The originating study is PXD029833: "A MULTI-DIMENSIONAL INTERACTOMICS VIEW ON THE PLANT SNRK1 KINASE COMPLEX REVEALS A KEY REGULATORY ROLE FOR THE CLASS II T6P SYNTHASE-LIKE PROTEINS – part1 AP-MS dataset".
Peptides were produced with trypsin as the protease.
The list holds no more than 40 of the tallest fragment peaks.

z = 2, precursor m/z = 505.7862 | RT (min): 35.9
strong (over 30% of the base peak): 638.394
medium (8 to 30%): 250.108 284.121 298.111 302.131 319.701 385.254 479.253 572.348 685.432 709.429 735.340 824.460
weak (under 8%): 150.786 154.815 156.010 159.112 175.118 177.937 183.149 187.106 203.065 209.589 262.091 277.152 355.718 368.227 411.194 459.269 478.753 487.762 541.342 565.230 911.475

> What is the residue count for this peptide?
Length: 10 residues.

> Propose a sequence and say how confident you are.
VSDAPGVPLR
Match confidence: 99%

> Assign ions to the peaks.
a2 (159.112) | y1 (175.118) | b2 (187.106) | int. SD (203.065) | b3-H2O (284.121) | b3 (302.131) | y6++ (319.701) | y3-NH3 (368.227) | y3 (385.254) | y5 (541.342) | y6 (638.394) | y7 (709.429) | y8 (824.460)

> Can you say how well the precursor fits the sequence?
Computed m/z 505.7851, giving +2.2 ppm error.

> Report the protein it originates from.
A_IG002N01.4 protein (A_IG002N01.4, O04604), residues 729 to 738; it is shared, with other genes numbering 6.

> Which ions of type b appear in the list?
b2 and b3.

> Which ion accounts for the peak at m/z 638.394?
Ion: y6. m/z: 638.394. Corresponds to the last 6 residues (PGVPLR), charge 1+.